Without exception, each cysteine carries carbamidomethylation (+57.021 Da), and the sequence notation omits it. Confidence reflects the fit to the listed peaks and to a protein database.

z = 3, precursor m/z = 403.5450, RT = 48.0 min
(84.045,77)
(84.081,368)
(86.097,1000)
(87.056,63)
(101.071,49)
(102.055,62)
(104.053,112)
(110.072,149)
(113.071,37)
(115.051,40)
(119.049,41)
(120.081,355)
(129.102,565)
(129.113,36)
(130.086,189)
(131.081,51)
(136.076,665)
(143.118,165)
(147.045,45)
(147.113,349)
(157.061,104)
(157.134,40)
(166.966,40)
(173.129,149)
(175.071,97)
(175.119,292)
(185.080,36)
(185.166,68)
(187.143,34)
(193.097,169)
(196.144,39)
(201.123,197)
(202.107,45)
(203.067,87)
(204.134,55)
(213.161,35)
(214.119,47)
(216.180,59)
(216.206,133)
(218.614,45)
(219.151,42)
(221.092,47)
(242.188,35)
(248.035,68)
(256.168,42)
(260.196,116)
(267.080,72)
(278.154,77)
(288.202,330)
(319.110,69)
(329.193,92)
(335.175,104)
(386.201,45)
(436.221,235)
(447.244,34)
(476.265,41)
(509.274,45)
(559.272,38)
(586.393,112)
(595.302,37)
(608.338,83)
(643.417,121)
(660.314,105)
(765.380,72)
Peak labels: y1 +K = 147.113; y2 +M = 278.154; y3 +G = 335.175; y4 +T = 436.221; y4^2 = 218.614; y7 +DTL = 765.380; y8^2 +K = 447.244; b2 +SD = 203.067; b5 +LKD = 559.272; b6 +T = 660.314; y1-H2O = 129.102; y1-NH3 = 130.086; a2 = 175.071; imm(K-NH3) = 84.081; imm(L/I) = 86.097; imm(M) = 104.053
Peptide candidates:
1. SDLKDTLTGMK	99%
Mods: none
Elemental formula: C50H89N13O19S
Mass error: +1.1 ppm
Intensity explained: 42%
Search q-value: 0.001
Measured neutral mass: 1207.613 Da

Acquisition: Protease for the digest: trypsin. Fragmentation: HCD; instrument: Q Exactive HF-X.